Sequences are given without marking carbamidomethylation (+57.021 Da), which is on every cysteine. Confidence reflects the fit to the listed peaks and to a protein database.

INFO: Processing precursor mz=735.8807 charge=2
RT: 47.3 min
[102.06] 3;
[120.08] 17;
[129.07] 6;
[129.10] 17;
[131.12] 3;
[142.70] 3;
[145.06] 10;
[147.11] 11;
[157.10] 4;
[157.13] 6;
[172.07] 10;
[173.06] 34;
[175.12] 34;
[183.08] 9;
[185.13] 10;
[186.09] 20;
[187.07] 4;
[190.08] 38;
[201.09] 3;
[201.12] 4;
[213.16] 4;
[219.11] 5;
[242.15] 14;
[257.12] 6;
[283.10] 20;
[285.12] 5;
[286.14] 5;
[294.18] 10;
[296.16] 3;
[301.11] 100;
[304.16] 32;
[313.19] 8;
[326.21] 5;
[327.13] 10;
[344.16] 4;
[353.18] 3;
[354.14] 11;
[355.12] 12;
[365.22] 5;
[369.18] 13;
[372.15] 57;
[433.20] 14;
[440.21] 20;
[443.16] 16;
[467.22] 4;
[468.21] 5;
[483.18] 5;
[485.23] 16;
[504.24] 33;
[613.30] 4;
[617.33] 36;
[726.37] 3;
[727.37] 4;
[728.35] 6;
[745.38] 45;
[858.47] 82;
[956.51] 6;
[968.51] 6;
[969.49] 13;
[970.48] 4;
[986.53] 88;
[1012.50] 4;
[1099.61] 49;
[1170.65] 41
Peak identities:
ion	m/z
y1 +R	175.12
y2 +E	304.16
y3 +E	433.20
y4 +A	504.24
y5 +L	617.33
y6 +Q	745.38
y7 +L	858.47
y8 +Q	986.53
y9 +L	1099.61
y10 +A	1170.65
b2 +DG	173.06
b3 +Q	301.11
b4 +A	372.15
b5 +L	485.23
b6 +Q	613.30
y6-NH3	728.35
y8-H2O	968.51
b3-H2O	283.10
b4-H2O	354.14
b4-NH3	355.12
b5-H2O	467.22
b5-NH3	468.21
a2	145.06
a4	344.16
prec-NH3 2+	727.37
internal-AL-CO	157.13
internal-AE-H2O	183.08
internal-AL	185.13
internal-GQ	186.09
internal-AE	201.09
internal-LQ	242.15
internal-GQA	257.12
internal-QAL	313.19
imm E	102.06
Top candidate: DGQALQLQLAEER
Certainty: high, 99%
Runners-up: nothing close
Modifications: none
Elemental formula: C61H103N19O23
Theoretical neutral mass: 1469.7474 Da
Error: -0.4 ppm
Share of listed intensity explained: 76%
Organism: Escherichia coli
Residues the ladder does not order: D1-G2

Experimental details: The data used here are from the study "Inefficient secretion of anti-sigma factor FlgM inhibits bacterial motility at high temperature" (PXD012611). The analysed material came from Escherichia coli. Conditions of this sample: run type: fraction series; material: cells; pool: peptides of all growth temperatures (37°C and 42°C); extract: high pH reversed-phase peptide fraction. Proteolysis was carried out with trypsin. Mass spectrometer used: Q Exactive.